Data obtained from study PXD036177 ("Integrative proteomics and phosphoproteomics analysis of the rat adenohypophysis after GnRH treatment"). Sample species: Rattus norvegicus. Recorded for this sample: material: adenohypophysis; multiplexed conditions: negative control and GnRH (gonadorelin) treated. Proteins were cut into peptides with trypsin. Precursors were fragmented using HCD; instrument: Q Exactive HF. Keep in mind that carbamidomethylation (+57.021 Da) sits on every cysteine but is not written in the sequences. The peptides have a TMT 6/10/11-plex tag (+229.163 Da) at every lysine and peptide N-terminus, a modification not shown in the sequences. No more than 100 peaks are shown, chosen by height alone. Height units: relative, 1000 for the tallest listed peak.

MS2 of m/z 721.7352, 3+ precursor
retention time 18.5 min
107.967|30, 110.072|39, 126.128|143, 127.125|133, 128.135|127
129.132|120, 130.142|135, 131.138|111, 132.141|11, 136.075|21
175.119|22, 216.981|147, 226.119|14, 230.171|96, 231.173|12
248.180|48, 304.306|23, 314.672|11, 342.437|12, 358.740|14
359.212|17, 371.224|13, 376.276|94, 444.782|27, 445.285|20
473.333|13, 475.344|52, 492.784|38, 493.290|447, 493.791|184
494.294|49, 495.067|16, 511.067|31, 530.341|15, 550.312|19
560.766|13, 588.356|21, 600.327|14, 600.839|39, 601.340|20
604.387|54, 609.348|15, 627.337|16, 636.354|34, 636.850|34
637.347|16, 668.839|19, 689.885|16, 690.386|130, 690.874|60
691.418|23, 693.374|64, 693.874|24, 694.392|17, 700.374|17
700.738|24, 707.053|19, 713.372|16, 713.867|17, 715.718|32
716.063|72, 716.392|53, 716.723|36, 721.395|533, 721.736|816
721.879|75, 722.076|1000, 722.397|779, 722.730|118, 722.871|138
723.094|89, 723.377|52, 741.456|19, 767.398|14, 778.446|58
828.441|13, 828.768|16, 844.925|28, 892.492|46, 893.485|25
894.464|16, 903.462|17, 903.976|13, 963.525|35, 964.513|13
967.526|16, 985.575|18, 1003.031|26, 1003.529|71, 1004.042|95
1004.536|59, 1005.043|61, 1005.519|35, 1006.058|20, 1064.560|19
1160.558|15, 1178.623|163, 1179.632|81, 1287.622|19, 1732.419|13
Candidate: EKGPN(deam)NTANSSEVK (95%)
PTMs: deamidation on N5
Monoisotopic mass: 2162.1788 Da
Backbone bonds with an ion: 11 of 13
Protein match: Zinc finger protein 800 (Zfp800, A0A0G2JY61)
Location: 394-407
Measured neutral mass: 2162.184 Da
Residues whose order the peaks leave open: G3-N5
Matched peaks:
376.276	y1
475.344	y2
604.387	y3
691.418	y4
778.446	y5
892.492	y6
963.525	y7
1178.623	y9
359.212	b1
358.740	b2²⁺
985.575	b5
493.290	b5²⁺
550.312	b6²⁺
600.839	b7²⁺
636.354	b8²⁺
693.374	b9²⁺
844.925	b12²⁺
894.464	b13²⁺
716.063	precursor-NH3³⁺
721.736	precursor³⁺
230.171	intact tag
126.128	reporter ion
127.125	reporter ion
128.135	reporter ion
129.132	reporter ion
130.142	reporter ion
131.138	reporter ion
132.141	reporter ion 13C
231.173	intact tag 13C
493.791	b5²⁺ 13C
494.294	b5²⁺ 13C2
601.340	b7²⁺ 13C
636.850	b8²⁺ 13C
637.347	b8²⁺ 13C2
693.874	b9²⁺ 13C
716.392	precursor-NH3³⁺ 13C
716.723	precursor-NH3³⁺ 13C2
722.076	precursor³⁺ 13C
1179.632	y9 13C